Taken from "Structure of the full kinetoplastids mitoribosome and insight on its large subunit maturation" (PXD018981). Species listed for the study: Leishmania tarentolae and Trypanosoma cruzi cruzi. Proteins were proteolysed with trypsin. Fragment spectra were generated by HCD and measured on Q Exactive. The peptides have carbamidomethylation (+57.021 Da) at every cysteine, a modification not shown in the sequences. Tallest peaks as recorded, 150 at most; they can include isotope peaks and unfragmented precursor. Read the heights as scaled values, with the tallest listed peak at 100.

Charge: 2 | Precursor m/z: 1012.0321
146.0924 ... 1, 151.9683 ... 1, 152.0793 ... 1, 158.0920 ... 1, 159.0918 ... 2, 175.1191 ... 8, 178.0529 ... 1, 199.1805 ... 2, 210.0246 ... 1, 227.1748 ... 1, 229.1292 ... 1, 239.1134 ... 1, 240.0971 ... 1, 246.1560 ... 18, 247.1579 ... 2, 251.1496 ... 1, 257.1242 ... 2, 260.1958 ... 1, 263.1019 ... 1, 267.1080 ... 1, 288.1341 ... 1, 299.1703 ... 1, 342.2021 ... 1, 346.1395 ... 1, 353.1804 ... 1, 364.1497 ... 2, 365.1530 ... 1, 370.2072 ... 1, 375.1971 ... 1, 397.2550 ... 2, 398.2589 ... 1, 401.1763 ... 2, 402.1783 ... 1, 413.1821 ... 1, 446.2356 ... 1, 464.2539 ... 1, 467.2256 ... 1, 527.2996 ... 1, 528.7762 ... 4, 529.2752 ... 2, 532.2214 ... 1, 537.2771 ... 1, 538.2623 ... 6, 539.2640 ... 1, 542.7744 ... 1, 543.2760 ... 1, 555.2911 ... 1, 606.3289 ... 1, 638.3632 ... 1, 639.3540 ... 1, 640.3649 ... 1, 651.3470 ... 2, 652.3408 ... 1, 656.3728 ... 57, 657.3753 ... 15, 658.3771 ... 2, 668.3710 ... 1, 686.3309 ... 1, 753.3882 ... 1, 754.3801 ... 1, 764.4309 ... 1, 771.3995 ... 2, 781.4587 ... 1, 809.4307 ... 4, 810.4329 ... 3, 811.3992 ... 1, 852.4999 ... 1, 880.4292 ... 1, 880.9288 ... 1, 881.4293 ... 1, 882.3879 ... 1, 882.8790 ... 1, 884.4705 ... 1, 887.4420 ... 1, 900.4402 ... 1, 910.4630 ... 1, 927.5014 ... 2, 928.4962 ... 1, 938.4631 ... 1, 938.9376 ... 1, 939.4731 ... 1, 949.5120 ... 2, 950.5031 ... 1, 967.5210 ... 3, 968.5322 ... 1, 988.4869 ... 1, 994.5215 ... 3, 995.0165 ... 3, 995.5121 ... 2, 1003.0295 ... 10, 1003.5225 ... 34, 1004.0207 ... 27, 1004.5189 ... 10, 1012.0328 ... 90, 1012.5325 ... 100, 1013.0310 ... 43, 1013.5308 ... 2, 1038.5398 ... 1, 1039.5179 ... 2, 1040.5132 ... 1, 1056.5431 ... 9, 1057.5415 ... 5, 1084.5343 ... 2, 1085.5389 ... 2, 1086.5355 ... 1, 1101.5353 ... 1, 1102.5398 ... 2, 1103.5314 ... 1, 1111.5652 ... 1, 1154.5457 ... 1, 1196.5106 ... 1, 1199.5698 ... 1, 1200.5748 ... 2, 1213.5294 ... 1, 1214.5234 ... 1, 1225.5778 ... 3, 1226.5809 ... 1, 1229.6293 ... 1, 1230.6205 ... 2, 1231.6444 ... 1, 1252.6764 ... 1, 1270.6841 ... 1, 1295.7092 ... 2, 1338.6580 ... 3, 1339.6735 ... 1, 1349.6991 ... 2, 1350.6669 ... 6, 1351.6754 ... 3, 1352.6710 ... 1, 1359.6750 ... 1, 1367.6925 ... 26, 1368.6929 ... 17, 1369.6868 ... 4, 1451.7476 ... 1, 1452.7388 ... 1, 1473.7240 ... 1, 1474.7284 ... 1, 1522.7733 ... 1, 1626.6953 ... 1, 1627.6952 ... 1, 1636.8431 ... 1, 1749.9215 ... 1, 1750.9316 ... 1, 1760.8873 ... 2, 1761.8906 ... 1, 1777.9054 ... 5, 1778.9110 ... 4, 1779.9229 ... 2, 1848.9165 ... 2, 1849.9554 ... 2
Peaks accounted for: 175.1191 y1, 246.1560 y2, 375.1971 y3, 446.2356 y4, 656.3728 y6, 771.3995 y7, 927.5014 y8, 1056.5431 y9, 528.7762 y9++, 257.1242 b2, 370.2072 b3, 555.2911 b5, 668.3710 b6, 781.4587 b7, 852.4999 b8, 967.5210 b9, 1367.6925 b12, 1777.9054 b16, 158.0920 y1-NH3, 638.3632 y6-H2O, 753.3882 y7-H2O, 754.3801 y7-NH3, 1038.5398 y9-H2O, 1039.5179 y9-NH3, 1154.5457 y10-NH3, 1225.5778 y11-NH3, 1338.6580 y12-NH3, 1451.7476 y13-NH3, 1522.7733 y14-NH3, 1636.8431 y15-NH3, 1749.9215 y16-NH3, 239.1134 b2-H2O, 240.0971 b2-NH3, 353.1804 b3-NH3, 467.2256 b4-NH3, 537.2771 b5-H2O, 538.2623 b5-NH3, 651.3470 b6-NH3, 764.4309 b7-NH3, 949.5120 b9-H2O, 950.5031 b9-NH3, 1350.6669 b12-NH3, 1760.8873 b16-NH3, 229.1292 a2, 1003.0295 parent-H2O++, 1003.5225 parent-NH3++, 1012.0328 parent++, 199.1805 int(LL-CO), 227.1748 int(LL), 299.1703 int(LNA), 401.1763 int(DER), 247.1579 y2 isotope, 402.1783 int(DER) isotope, 529.2752 y9++ isotope, 539.2640 b5-NH3 isotope, 657.3753 y6 isotope, 658.3771 y6 2nd isotope, 968.5322 b9 isotope, 1004.0207 parent-NH3++ isotope, 1004.5189 parent-NH3++ 2nd isotope, 1012.5325 parent++ isotope, 1013.0310 parent++ 2nd isotope, 1013.5308 parent++ 3rd isotope, 1040.5132 y9-NH3 isotope, 1057.5415 y9 isotope, 1226.5809 y11-NH3 isotope, 1351.6754 b12-NH3 isotope, 1352.6710 b12-NH3 2nd isotope, 1368.6929 b12 isotope, 1369.6868 b12 2nd isotope, 1452.7388 y13-NH3 isotope, 1750.9316 y16-NH3 isotope, 1761.8906 b16-NH3 isotope, 1778.9110 b16 isotope, 1779.9229 b16 2nd isotope
Matches:
#1 QQLNALLADERDPLAEAR (confidence 99%)
Precursor error: +0.1 ppm; Intensity explained: 86%; Bond coverage: 14 of 17; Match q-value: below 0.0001; Protein match: Ribosomal protein S8 (LtaPh_1808100, A0A640KDX6); Location: 73-90; Organism: Leishmania tarentolae; Neutral mass: 2022.050 Da; Residues whose order the peaks leave open: N4-A5, P13-L14
Probable second peptide in the scan: FDTWNEKYEPWEHLK, charge 2, m/z 1011.47; its peaks: 260.1958 y2, 263.1019 b2, 364.1497 b3, 397.2550 y3, 809.4307 y6, 1101.5353 y8, 1229.6293 y9